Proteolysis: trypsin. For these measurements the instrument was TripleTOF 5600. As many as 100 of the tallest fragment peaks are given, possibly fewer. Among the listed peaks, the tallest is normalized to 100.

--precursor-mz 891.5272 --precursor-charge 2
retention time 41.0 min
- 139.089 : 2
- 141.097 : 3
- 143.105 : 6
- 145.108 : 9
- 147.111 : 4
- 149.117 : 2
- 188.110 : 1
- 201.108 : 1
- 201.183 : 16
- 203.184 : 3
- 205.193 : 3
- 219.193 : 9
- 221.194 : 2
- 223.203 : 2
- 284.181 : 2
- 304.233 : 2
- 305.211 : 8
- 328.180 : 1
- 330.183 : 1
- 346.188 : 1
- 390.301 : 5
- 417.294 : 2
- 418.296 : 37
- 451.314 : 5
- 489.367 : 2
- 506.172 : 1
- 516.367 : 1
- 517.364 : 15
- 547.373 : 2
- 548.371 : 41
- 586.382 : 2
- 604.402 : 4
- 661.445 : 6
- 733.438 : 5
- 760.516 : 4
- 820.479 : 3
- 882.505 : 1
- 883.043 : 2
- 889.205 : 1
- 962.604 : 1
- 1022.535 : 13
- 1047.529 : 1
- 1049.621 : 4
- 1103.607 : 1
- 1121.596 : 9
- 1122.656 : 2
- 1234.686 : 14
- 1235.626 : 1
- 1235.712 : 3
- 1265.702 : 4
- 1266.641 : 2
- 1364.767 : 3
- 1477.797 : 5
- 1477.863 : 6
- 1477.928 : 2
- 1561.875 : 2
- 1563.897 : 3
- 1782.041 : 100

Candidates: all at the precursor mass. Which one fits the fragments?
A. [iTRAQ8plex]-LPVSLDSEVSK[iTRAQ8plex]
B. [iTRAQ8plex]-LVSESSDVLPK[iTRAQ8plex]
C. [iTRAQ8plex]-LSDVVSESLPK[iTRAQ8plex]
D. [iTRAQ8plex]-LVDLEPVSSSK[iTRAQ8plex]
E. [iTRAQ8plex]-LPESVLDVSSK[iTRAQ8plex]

B, that is, [iTRAQ8plex]-LVSESSDVLPK[iTRAQ8plex]. Matching the b and y ions to the spectrum gives 3 for A, 15 for B, 7 for C, 5 for D and 3 for E.

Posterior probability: 99%
Fragment matches: 1782.041 [parent], 548.371 [y2], 418.296 [b1], 517.364 [b2], 1234.686 [b9], 1022.535 [b7], 1121.596 [b8], 305.211 [cleaved tag], 661.445 [y3], 390.301 [a1], 733.438 [b4], 451.314 [y1], 604.402 [b3], 1265.702 [y9], 760.516 [y4], 1049.621 [y7], 1364.767 [y10], 820.479 [b5], 489.367 [a2], 586.382 [b3-H2O], 882.505 [parent-H2O(2+)], 1103.607 [b8-H2O]